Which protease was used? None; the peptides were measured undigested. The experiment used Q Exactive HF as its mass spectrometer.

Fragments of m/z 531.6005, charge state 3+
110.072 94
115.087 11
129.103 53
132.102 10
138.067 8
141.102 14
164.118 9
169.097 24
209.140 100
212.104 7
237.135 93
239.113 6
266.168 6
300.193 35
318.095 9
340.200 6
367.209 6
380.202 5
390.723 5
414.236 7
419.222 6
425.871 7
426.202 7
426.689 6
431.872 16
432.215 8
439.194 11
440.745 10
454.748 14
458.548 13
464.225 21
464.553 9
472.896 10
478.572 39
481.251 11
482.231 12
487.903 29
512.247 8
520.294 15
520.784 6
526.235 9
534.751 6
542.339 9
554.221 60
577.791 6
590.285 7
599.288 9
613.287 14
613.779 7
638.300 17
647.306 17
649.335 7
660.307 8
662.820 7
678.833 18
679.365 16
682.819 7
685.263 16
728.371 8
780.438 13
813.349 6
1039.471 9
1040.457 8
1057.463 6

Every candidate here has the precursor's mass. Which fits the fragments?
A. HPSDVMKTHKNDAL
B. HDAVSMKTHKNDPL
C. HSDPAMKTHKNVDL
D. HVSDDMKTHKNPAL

Select D (HVSDDMKTHKNPAL).

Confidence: secure, 99%
Interpreted peaks: immonium H = 110.072, y_1 = 132.102, int. PA-CO = 141.102, int. PA = 169.097, a_2 = 209.140, int. NP = 212.104, b_2 = 237.135, int. TH = 239.113, y_3 = 300.193, int. SDD = 318.095, y_6^2 = 340.200, int. KTH = 367.209, int. HKN = 380.202, y_7^2 = 390.723, y_4 = 414.236, b_4 = 439.194, int. THKN = 481.251, y_9^2 = 520.294, b_9^2 = 526.235, y_5 = 542.339, b_5 = 554.221, b_10^2 = 590.285, b_11-H2O^2 = 638.300, b_11^2 = 647.306, y_12^2 = 678.833, b_6 = 685.263, y_13^2 = 728.371, y_7 = 780.438, b_7 = 813.349